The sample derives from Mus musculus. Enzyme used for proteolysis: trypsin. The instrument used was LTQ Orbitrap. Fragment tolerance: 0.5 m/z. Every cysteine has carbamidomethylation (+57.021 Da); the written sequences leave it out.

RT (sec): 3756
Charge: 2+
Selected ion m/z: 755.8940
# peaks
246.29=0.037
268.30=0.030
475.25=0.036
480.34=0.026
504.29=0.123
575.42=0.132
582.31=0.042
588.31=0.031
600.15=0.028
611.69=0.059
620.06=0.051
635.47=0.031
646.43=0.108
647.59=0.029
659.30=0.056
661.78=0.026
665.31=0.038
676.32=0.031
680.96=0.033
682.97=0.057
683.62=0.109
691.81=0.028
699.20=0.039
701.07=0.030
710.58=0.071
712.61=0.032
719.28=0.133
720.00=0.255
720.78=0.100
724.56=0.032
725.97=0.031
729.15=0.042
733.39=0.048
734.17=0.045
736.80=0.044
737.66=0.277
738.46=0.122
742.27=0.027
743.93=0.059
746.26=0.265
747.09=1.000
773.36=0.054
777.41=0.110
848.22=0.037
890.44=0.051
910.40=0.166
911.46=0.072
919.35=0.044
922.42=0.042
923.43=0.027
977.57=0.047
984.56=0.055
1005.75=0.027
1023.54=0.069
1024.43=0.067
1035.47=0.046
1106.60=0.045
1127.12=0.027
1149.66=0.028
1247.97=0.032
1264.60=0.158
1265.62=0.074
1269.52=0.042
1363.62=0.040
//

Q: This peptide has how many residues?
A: Residues: 13.

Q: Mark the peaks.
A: y2+ at 268.30; y4+ at 504.29; y5+ at 575.42; y6+ at 646.43; y7+ at 777.41; y8+ at 890.44; y9+ at 977.57; y10+ at 1106.60; y11+ at 1269.52; y11++ at 635.47; b8-NH3+ at 919.35; precursor-H2O++ at 747.09; y6+ isotope at 647.59

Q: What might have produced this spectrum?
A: QLYESLMAAHVSR(+6.02) (confidence 99%)

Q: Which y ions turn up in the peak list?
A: y2, y4, y5, y6, y7, y8, y9, y10 and y11.

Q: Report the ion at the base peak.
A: m/z 747.09, ion precursor-H2O++, the whole peptide after loss of water.